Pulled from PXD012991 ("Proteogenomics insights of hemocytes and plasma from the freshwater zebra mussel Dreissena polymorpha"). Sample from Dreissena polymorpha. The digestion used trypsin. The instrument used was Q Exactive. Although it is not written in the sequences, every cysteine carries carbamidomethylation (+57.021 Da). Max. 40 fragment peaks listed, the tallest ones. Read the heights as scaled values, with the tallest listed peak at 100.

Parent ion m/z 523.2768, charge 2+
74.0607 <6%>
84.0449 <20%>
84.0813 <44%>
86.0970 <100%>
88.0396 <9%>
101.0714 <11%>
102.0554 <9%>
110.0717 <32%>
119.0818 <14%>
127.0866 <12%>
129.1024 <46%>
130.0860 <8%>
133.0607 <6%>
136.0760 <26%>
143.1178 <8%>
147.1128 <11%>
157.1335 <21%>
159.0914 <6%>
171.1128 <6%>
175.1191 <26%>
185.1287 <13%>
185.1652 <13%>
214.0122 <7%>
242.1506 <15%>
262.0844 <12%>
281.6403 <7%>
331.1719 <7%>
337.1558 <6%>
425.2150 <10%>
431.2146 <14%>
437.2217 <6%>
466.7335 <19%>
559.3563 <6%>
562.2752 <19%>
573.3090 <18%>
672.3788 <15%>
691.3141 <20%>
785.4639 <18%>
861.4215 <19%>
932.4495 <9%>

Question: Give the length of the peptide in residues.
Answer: Its length is 9 residues.

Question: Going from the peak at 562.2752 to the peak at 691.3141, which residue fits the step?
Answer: The gap amounts to 129.0389; the matching residue is glutamate (E) at residue mass 129.0426.

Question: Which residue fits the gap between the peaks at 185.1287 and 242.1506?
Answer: The distance between the peaks is 57.0219, which fits the residue mass of glycine (G), 57.0215.

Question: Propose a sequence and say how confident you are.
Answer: LAGLEHYSR (99%)

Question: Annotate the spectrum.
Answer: 84.0449 immonium E-H2O | 86.0970 immonium L/I | 102.0554 immonium E | 110.0717 immonium H | 136.0760 immonium Y | 143.1178 GL-CO internal | 157.1335 a2 | 171.1128 GL internal | 175.1191 y1 | 185.1287 b2 | 242.1506 b3 | 281.6403 y4(2+) | 337.1558 y5-H2O(2+) | 425.2150 y3 | 431.2146 y7(2+) | 466.7335 y8(2+) | 562.2752 y4 | 691.3141 y5 | 861.4215 y7

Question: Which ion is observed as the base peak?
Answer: You are looking at immonium L/I at m/z 86.0970, which corresponds to the immonium ion of leucine or isoleucine.

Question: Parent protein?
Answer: Synembryn-A (DPMN_000684, A0A9D4MJH0), residues 94 to 102.

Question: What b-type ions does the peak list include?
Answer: b2 and b3.